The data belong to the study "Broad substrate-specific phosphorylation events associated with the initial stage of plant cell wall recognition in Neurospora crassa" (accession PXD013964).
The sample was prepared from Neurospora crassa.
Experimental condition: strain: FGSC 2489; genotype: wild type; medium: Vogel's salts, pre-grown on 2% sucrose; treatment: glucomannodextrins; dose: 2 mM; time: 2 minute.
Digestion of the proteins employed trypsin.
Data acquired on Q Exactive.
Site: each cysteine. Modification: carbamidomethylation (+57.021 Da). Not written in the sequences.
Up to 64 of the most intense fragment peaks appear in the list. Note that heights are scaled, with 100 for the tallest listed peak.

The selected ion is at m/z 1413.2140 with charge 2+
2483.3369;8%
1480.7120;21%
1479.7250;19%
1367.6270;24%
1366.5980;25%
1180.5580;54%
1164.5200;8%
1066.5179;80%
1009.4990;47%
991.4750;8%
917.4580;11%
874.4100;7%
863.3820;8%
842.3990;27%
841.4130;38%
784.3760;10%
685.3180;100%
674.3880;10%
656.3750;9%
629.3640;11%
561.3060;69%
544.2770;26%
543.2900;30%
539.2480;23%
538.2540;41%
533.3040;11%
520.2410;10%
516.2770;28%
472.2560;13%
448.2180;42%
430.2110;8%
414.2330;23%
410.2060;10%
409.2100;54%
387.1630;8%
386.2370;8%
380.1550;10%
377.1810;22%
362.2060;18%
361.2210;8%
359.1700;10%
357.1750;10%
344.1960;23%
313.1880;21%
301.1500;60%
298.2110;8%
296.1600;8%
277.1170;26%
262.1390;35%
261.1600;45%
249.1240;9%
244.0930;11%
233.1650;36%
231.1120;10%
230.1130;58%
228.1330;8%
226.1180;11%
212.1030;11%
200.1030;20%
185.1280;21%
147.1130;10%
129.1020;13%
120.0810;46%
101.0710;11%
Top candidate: LFTQAINESQTILWNGPAGVFEFDK
Confidence: 99%
PTMs: none
Chemical formula: C131H193N31O39
Calculated monoisotopic mass: 2824.4072 Da
Precursor mass error: +2.2 ppm
Matched intensity: 83%
Backbone bonds with an ion: 16 of 24
Protein: Phosphoglycerate kinase (pgk-1, P38667)
Protein positions: 323-347
Precursor neutral mass: 2824.413 Da
Order taken from the database: L1-F2, Q4-A5, N7-E8, S9-I12, L13-W14, P17-A18
Peak annotations:
2483.3369;8% n/a
1480.7120;21% n/a
1479.7250;19% y13
1367.6270;24% n/a
1366.5980;25% n/a
1180.5580;54% y11
1164.5200;8% n/a
1066.5179;80% y10
1009.4990;47% y9
991.4750;8% y9-18
917.4580;11% b8
874.4100;7% n/a
863.3820;8% n/a
842.3990;27% n/a
841.4130;38% y7
784.3760;10% y6
685.3180;100% y5
674.3880;10% b6
656.3750;9% b6-18
629.3640;11% n/a
561.3060;69% b5
544.2770;26% b5-17
543.2900;30% b5-18
539.2480;23% n/a
538.2540;41% y4
533.3040;11% a5
520.2410;10% y4-18
516.2770;28% n/a
472.2560;13% b4-18
448.2180;42% int. FTQA
430.2110;8% n/a
414.2330;23% int. TQAI
410.2060;10% n/a
409.2100;54% y3
387.1630;8% n/a
386.2370;8% n/a
380.1550;10% n/a
377.1810;22% int. FTQ
362.2060;18% b3
361.2210;8% n/a
359.1700;10% int. FTQ-18
357.1750;10% int. INE
344.1960;23% b3-18
313.1880;21% int. QAI
301.1500;60% int. TQA
298.2110;8% n/a
296.1600;8% n/a
277.1170;26% int. FE
262.1390;35% y2
261.1600;45% b2
249.1240;9% int. FT
244.0930;11% int. NE
233.1650;36% a2
231.1120;10% int. FT-18
230.1130;58% int. TQ
228.1330;8% int. IN
226.1180;11% int. GPA
212.1030;11% int. TQ-18
200.1030;20% int. QA
185.1280;21% int. AI
147.1130;10% y1
129.1020;13% y1-18
120.0810;46% immonium F
101.0710;11% immonium Q